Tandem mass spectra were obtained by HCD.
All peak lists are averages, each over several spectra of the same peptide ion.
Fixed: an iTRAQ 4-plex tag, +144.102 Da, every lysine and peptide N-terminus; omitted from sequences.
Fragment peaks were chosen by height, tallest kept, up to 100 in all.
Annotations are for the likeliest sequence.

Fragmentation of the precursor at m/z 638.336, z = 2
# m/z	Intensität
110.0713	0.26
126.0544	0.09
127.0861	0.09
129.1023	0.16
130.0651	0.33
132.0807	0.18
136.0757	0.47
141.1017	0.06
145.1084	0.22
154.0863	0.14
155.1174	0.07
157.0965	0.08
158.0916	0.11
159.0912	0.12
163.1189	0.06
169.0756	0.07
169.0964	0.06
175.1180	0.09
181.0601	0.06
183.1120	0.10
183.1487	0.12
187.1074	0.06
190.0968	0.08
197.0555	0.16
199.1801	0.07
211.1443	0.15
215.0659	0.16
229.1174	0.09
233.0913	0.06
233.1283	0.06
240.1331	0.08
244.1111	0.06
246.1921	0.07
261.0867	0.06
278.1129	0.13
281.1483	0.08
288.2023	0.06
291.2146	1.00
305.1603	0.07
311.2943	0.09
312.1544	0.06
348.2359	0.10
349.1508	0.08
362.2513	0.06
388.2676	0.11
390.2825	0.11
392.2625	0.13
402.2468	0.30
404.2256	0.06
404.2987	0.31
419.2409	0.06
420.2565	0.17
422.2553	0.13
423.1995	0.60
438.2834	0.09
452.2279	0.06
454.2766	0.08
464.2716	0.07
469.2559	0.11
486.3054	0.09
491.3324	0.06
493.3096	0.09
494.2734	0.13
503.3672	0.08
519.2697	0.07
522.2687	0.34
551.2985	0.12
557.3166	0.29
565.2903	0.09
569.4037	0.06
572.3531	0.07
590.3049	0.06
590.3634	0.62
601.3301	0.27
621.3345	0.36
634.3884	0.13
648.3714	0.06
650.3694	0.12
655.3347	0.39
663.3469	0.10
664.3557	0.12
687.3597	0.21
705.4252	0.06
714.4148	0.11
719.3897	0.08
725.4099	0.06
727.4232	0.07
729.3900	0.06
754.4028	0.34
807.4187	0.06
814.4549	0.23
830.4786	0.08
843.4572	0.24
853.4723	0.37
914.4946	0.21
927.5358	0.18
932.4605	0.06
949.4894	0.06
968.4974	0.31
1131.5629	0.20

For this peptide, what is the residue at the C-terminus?
Arginine, written R.

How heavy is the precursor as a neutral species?
Neutral mass = 2 × (m/z − 1.00728) = 1274.657 Da.

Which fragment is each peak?
imm Y 136.0757, whole tag 145.1084, y1-NH3 158.0916, imm W 159.0912, y1 175.1180, y2-NH3 305.1603, b2 423.1995, y3-NH3 452.2279, y3 469.2559, a3 494.2734, b3 522.2687, b4 621.3345, y4 655.3347, y5 754.4028, b5 807.4187, y6 853.4723, y7 968.4974

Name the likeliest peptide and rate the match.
{"YDVVWFFR": 0.99}

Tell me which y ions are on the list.
y1, y3, y4, y5, y6 and y7.

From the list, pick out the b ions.
b2, b3, b4 and b5.

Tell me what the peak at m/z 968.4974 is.
m/z 968.4974 is identified as y7, representing the last 7 residues (DVVWFFR), charge 1+.